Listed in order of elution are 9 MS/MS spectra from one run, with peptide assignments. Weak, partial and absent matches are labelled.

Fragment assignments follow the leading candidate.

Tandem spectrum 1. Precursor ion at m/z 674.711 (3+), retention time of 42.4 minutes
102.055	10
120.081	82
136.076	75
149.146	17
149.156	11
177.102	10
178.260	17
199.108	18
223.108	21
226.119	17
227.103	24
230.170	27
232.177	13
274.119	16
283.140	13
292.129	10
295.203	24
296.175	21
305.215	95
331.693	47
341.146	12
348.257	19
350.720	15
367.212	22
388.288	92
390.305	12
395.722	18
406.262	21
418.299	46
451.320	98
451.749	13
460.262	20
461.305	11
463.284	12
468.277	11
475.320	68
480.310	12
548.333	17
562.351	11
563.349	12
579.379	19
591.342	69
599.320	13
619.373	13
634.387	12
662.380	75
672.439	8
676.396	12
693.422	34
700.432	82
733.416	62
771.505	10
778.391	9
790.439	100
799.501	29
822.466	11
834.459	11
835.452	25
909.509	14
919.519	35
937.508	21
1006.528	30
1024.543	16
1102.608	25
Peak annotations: y1 = 451.320; y2 = 579.379; y3 = 693.422; y4 = 822.466; y5 = 919.519; y5²⁺ = 460.262; b1 = 418.299; b2 = 475.320; b4 = 700.432; b5 = 799.501; b8 = 1102.608; y2-NH3 = 562.351; y3-NH3 = 676.396; y5-NH3²⁺ = 451.749; a1 = 390.305; a4 = 672.439; a5 = 771.505; int GPQ = 283.140; int PEN = 341.146; imm(E) = 102.055; tag ion = 305.215; y2-NH3 iso1 = 563.349
Peptide candidates:
#1 [+304.2071]-LGPQVTSDPENQK[+304.2071] via the M+1 peak: high
Share of listed intensity explained: 37%; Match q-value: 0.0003; Species: Mus musculus; Neutral mass: 2021.111 Da (M+1 peak)

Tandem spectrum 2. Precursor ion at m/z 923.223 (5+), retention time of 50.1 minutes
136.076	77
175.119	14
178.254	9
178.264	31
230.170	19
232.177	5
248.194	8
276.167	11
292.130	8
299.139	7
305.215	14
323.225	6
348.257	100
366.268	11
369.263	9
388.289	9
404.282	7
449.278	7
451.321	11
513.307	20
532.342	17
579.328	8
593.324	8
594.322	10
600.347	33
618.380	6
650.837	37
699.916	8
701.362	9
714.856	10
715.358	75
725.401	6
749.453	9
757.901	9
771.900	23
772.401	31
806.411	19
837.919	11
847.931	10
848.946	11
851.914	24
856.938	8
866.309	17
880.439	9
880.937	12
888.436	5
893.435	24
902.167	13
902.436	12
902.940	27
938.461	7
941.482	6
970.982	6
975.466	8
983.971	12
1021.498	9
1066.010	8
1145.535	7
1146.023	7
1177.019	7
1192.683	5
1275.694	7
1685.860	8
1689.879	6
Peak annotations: y1 = 175.119; y2 = 276.167; y5 = 600.347; y7 = 1192.683; y9²⁺ = 725.401; y11²⁺ = 880.439; y16²⁺ = 1177.019; b1²⁺ = 369.263; b2²⁺ = 449.278; b3²⁺ = 513.307; b4²⁺ = 593.324; b5²⁺ = 650.837; b6²⁺ = 715.358; b7²⁺ = 771.900; b8²⁺ = 851.914; b9²⁺ = 902.436; b10²⁺ = 983.971; b9-H2O²⁺ = 893.435; b10-NH3²⁺ = 975.466; int YQ = 292.130; imm(Y) = 136.076; tag ion = 305.215; b7²⁺ iso1 = 772.401; y11²⁺ iso1 = 880.937; b9²⁺ iso1 = 902.940
Peptide candidates:
#1 [+304.2071]-K[+304.2071]C[+57.0215]QC[+57.0215]DELC[+57.0215]TYYQSC[+57.0215]C[+57.0215]ADYM[+15.9949]EQC[+57.0215]K[+304.2071]PQVTR via the M+2 peak: medium
#2 [+304.2071]-K[+304.2071]C[+57.0215]QC[+57.0215]DELC[+57.0215]TYYQ[+0.9840]SC[+57.0215]C[+57.0215]ADYM[+15.9949]EQC[+57.0215]K[+304.2071]PQVTR via the M+1 peak: very low
#3 [+304.2071]-K[+304.2071]C[+57.0215]QC[+57.0215]DELC[+57.0215]TYYQSC[+57.0215]C[+57.0215]ADYM[+15.9949]EQ[+0.9840]C[+57.0215]K[+304.2071]PQVTR via the M+1 peak: very low
The 1 Da shift has two readings: isotope or deamidation.
Species: Mus musculus; Neutral mass: 4611.079 Da (M+2 peak)

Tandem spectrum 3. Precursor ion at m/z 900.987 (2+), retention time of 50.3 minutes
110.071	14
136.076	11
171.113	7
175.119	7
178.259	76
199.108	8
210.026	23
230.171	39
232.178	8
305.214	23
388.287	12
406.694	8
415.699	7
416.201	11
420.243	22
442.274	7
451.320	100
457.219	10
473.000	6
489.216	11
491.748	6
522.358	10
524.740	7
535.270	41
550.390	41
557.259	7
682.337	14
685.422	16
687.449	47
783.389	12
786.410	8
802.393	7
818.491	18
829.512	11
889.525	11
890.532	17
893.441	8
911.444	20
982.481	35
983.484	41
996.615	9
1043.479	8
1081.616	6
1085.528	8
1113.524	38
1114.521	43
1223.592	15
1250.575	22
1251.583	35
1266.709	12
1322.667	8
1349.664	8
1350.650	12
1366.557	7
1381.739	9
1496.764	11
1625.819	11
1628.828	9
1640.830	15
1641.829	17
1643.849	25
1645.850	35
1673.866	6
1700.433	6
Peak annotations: y1 = 451.320; y2 = 550.390; y3 = 687.449; y4 = 818.491; y5 = 889.525; b1 = 420.243; b2 = 535.270; b3 = 682.337; b4 = 783.389; b5 = 911.444; b6 = 982.481; b7 = 1113.524; b8 = 1250.575; b9 = 1349.664; b5-H2O = 893.441; a7 = 1085.528; imm(H) = 110.071; tag ion = 305.214; y5 iso1 = 890.532; b6 iso1 = 983.484; b7 iso1 = 1114.521; b8 iso1 = 1251.583
Peptide candidates:
#1 [+304.2071]-DDFTQAMHVK[+304.2071] via the M+1 peak: high
Share of listed intensity explained: 53%; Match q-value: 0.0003; Species: Mus musculus; Neutral mass: 1799.959 Da (M+1 peak)

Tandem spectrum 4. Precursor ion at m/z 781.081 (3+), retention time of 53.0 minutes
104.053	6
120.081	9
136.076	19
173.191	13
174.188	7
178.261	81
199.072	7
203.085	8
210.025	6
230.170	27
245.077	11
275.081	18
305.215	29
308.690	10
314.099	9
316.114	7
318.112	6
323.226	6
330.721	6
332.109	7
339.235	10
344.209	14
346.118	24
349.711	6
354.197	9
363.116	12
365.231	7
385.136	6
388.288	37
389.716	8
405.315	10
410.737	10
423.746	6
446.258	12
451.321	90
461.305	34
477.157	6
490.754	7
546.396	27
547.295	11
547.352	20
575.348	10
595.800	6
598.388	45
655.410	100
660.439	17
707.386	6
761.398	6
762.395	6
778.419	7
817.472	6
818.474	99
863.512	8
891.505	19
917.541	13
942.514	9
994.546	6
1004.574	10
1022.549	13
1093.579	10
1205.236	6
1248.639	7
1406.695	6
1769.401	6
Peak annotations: y1 = 451.321; y2 = 598.388; y3 = 655.410; y4 = 818.474; y5 = 917.541; y6 = 1004.574; y8 = 1248.639; b2 = 546.396; b3 = 660.439; b3²⁺ = 330.721; b4²⁺ = 410.737; b5 = 891.505; b5²⁺ = 446.258; b6 = 1022.549; b7 = 1093.579; b7²⁺ = 547.295; b8-H2O²⁺ = 595.800; a5 = 863.512; a6 = 994.546; int AM = 203.085; int DE = 245.077; int NC[+57.0215] = 275.081; int DES-H2O = 314.099; int ADE = 316.114; int MAD = 318.112; int DES = 332.109; int NC[+57.0215]A = 346.118; int C[+57.0215]AM = 363.116; int NC[+57.0215]AM = 477.157; int K[+304.2071]N = 547.352; int K[+304.2071]NC[+57.0215] = 707.386; int K[+304.2071]NC[+57.0215]A = 778.419; imm(M) = 104.053; imm(F) = 120.081; imm(Y) = 136.076; tag ion = 305.215
Peptide candidates:
#1 IK[+304.2071]NC[+57.0215]AMADESVYGFK[+304.2071]: high
Share of listed intensity explained: 66%; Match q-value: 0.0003; Species: Mus musculus; Neutral mass: 2340.221 Da

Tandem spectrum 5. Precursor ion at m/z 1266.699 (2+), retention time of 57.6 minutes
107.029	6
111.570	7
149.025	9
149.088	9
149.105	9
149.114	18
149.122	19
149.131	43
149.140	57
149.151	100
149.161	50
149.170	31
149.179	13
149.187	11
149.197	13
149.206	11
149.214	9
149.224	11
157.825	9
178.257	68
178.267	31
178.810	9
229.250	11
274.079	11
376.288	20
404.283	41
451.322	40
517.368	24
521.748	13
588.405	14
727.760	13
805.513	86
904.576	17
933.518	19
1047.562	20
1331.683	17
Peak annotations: y1 = 451.322; y5 = 805.513; y6 = 904.576; b1 = 404.283; b2 = 517.368; b3 = 588.405; b6 = 933.518; b8 = 1047.562; a1 = 376.288
Peptide candidates:
#1 [+304.2071]-VLAC[+57.0215]NAGGPGEPAEVPGTVK[+304.2071] via the M+1 peak: fairly high
Share of listed intensity explained: 32%; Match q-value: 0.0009; Species: Mus musculus; Neutral mass: 2531.383 Da (M+1 peak)

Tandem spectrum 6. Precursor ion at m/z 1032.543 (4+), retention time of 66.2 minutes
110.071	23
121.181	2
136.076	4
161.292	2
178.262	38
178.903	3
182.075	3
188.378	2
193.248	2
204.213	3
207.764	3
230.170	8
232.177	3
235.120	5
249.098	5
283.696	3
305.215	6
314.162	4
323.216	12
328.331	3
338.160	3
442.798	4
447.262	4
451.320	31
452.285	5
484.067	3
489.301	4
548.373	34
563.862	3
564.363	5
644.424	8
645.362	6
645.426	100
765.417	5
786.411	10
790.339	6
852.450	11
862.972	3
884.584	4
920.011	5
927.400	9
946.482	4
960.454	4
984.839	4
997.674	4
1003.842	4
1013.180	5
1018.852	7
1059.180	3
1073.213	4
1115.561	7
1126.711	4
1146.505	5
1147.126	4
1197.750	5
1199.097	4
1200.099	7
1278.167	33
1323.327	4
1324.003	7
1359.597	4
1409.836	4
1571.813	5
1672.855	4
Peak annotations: y1 = 451.320; y2 = 548.373; y3 = 645.426; y3²⁺ = 323.216; y11 = 1571.813; y11²⁺ = 786.411; b1 = 452.285; b2 = 884.584; b2²⁺ = 442.798; b3 = 997.674; b4 = 1126.711; b4²⁺ = 563.862; b5 = 1197.750; b7 = 1409.836; b10²⁺ = 862.972; b15²⁺ = 1147.126; b17²⁺ = 1278.167; b17³⁺ = 852.450; b20³⁺ = 946.482; b21³⁺ = 984.839; b24²⁺ = 1672.855; b24³⁺ = 1115.561; y5-NH3²⁺ = 447.262; int HP = 235.120; imm(H) = 110.071; imm(Y) = 136.076; tag ion = 305.215; b4²⁺ iso1 = 564.363
Peptide candidates:
#1 [+304.2071]-FK[+304.2071]LEAPDADELPRSDFDPGQDTYQHPPK[+304.2071] via the M+1 peak: high
Share of listed intensity explained: 64%; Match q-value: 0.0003; Species: Mus musculus; Neutral mass: 4126.143 Da (M+1 peak)

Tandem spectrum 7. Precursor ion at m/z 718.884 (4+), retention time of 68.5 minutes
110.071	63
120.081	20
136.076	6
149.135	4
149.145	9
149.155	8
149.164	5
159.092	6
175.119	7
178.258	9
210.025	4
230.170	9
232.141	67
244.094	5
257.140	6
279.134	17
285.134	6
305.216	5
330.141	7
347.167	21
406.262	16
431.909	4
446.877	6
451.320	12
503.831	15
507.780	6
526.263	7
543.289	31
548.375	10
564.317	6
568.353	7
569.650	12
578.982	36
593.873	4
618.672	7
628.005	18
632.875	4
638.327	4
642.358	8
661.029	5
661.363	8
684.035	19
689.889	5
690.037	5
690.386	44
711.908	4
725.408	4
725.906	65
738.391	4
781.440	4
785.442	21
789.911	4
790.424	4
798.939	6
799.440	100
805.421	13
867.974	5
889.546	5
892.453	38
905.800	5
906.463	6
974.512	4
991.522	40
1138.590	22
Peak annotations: y1 = 175.119; y2 = 232.141; y3 = 347.167; y5 = 543.289; y6 = 642.358; y7 = 805.421; y8 = 892.453; y9 = 991.522; y10 = 1138.590; y11²⁺ = 638.327; b1 = 406.262; b4²⁺ = 503.831; b5²⁺ = 568.353; b6²⁺ = 632.875; b7²⁺ = 690.386; b8²⁺ = 725.906; b9²⁺ = 799.440; b10²⁺ = 867.974; b10³⁺ = 578.982; b11³⁺ = 628.005; b12³⁺ = 661.029; b13³⁺ = 690.037; y3-NH3 = 330.141; y5-NH3 = 526.263; int FH-CO = 257.140; int FH = 285.134; int PAK[+304.2071]EED = 974.512; imm(H) = 110.071; imm(F) = 120.081; imm(Y) = 136.076; tag ion = 305.216; b12³⁺ iso1 = 661.363
Peptide candidates:
#1 [+304.2071]-TPAK[+304.2071]EEDAFHFVSYVPVN[+0.9840]GR: high
Share of listed intensity explained: 75%; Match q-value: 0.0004; Species: Mus musculus; Neutral mass: 2871.507 Da

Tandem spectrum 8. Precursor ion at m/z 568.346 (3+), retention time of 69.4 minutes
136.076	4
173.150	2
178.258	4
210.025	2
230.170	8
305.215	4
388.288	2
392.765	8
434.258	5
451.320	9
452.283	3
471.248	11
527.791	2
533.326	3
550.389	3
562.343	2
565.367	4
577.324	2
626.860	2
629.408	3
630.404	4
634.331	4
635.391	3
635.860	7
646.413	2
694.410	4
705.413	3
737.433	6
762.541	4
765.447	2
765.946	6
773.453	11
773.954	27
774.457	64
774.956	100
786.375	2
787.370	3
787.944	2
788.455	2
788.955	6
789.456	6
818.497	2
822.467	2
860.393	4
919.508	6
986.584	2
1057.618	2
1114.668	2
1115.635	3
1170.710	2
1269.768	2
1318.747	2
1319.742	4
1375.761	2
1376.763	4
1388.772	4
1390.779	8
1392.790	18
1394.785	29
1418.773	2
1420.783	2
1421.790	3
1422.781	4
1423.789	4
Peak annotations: y1 = 451.320; y2 = 550.389; y4 = 762.541; y6 = 986.584; y7 = 1057.618; y8 = 1170.710; y9 = 1269.768; y9²⁺ = 635.391; b1 = 434.258; b2 = 533.326; b3 = 646.413; prec-H2O³⁺ = 562.343; tag ion = 305.215
Peptide candidates:
#1 [+304.2071]-EVLASDLVVK[+304.2071] with a sodium ion in place of a proton (+21.982 Da); the site is not settled: low
Neutral mass: 1702.016 Da

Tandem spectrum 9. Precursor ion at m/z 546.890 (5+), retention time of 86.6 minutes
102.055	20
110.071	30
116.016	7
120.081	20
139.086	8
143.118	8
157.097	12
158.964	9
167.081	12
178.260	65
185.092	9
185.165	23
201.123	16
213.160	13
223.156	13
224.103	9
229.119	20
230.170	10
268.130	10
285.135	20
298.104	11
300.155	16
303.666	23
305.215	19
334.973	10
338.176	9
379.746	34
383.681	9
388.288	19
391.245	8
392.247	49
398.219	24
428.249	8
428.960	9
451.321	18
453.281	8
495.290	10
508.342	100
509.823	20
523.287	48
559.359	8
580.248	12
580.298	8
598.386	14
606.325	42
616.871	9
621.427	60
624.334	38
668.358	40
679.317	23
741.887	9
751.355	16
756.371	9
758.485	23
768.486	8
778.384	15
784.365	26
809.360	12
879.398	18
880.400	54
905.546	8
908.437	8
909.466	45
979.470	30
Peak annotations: y1 = 451.321; y2 = 508.342; y3 = 621.427; y4 = 758.485; y4²⁺ = 379.746; y5 = 905.546; y5²⁺ = 453.281; y6²⁺ = 509.823; y7²⁺ = 559.359; y8²⁺ = 616.871; b1 = 392.247; b2 = 523.287; b3 = 624.334; b4 = 784.365; b3-H2O = 606.325; a2 = 495.290; a4 = 756.371; int PS-CO = 157.097; int PS-H2O = 167.081; int PS = 185.092; int VL-CO = 185.165; int VL = 213.160; int FH = 285.135; int GLE = 300.155; int LFH = 398.219; imm(E) = 102.055; imm(H) = 110.071; imm(F) = 120.081; tag ion = 305.215
Peptide candidates:
#1 [+304.2071]-SMTC[+57.0215]PSTGLEEDVLFHIGK[+304.2071] via the M+1 peak: high
Share of listed intensity explained: 55%; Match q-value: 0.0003; Species: Mus musculus; Neutral mass: 2729.414 Da (M+1 peak)

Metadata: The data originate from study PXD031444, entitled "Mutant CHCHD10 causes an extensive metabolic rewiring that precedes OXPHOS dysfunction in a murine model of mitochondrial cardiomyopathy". The sample material stems from Mus musculus. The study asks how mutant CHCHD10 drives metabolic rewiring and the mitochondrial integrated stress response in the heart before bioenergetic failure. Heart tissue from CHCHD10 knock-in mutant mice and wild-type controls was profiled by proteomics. The sample: material: heart. The enzyme used for digestion was trypsin. Peptides were fragmented with HCD and the spectra were recorded on Orbitrap Fusion Lumos.